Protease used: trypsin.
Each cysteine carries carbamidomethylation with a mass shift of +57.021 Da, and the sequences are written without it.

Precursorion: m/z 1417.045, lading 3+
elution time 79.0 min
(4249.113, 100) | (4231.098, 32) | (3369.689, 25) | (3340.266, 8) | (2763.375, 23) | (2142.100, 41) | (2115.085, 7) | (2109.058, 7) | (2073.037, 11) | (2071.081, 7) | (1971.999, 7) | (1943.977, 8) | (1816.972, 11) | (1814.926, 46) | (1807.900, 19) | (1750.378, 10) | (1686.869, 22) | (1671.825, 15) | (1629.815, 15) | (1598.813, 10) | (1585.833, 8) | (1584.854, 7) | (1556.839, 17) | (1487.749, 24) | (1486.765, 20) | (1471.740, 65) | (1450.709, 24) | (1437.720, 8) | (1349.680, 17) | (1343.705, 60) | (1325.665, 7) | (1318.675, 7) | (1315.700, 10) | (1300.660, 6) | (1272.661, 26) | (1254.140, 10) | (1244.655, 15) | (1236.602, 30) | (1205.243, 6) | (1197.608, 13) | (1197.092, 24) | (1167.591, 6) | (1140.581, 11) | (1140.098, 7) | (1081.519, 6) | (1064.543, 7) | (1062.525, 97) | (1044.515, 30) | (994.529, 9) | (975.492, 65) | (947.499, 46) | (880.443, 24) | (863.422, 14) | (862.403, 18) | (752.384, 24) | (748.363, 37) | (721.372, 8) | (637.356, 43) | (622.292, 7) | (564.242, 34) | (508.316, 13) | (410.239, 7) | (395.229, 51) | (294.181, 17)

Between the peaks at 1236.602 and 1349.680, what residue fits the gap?
Observed difference: 113.078. Matching residue: leucine or isoleucine (L/I). Residue mass: 113.084.

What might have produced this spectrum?
DRYEAIGGISPLAQITEQQAHNLEQHLNEIQDEITFK
Match confidence: very strong

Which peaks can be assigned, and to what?
precursor 4249.113
b10 1062.525
b14 1471.740
b9 975.492
b13 1343.705
y3 395.229
a9 947.499
b17 1814.926
y5 637.356
b20 2142.100
b6 748.363
b4 564.242
y10 1236.602
b10-H2O 1044.515
b12 1272.661
b30 3369.689
y6 752.384
b22++ 1197.092
y7 880.443
b26++ 1450.709
b25 2763.375
y12 1486.765
y32++ 1807.900
b8 862.403
y11 1349.680
a15 1556.839
y2 294.181
b23-H2O++ 1244.655
y7-NH3 863.422
y4 508.316
a13 1315.700
b15 1584.854
b19 2071.081
internal PLAQ 410.239
b13-H2O 1325.665
y18-NH3++ 1081.519

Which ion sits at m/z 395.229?
That's y3 at m/z 395.229, in other words the last 3 residues (TFK), charge 1+.

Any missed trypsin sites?
1, after R2.

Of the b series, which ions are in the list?
b4, b6, b8, b9, b10, b12, b13, b14, b15, b17, b19, b20, b22, b25, b26 and b30.